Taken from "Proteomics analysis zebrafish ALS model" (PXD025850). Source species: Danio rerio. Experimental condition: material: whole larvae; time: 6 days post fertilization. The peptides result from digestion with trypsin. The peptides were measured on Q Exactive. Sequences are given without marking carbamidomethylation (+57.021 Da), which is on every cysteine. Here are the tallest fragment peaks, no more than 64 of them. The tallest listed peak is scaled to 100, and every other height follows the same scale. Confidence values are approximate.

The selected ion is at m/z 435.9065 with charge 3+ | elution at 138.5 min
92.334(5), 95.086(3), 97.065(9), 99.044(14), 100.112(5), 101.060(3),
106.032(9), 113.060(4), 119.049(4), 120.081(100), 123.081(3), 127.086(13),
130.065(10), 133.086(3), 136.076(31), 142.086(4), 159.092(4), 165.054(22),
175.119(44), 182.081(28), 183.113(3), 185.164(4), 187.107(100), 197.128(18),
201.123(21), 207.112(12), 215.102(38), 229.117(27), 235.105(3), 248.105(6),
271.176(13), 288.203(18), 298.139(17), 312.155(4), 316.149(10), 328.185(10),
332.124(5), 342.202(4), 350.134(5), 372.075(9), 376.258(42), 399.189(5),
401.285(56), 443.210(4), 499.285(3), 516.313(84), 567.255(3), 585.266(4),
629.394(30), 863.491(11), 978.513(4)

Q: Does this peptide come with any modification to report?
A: Nope.

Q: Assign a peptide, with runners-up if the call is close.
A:
- DVIDSFLDLIR	secure, 99%

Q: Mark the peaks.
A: y1 175.119; y2 288.203; y3 401.285; y4 516.313; y5 629.394; y7 863.491; y8 978.513; b2 215.102; b3 328.185; b4 443.210; y2-NH3 271.176; y4-NH3 499.285; a2 187.107; internal ID-CO 201.123; internal SF-CO 207.112; internal ID 229.117; internal SF 235.105; internal IDS-H2O 298.139; internal IDS 316.149; internal DSF-H2O 332.124; internal LDL 342.202; internal DSF 350.134; imm. F 120.081

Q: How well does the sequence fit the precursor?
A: Calculation gives m/z 435.9065, hence an error of 0.0 ppm.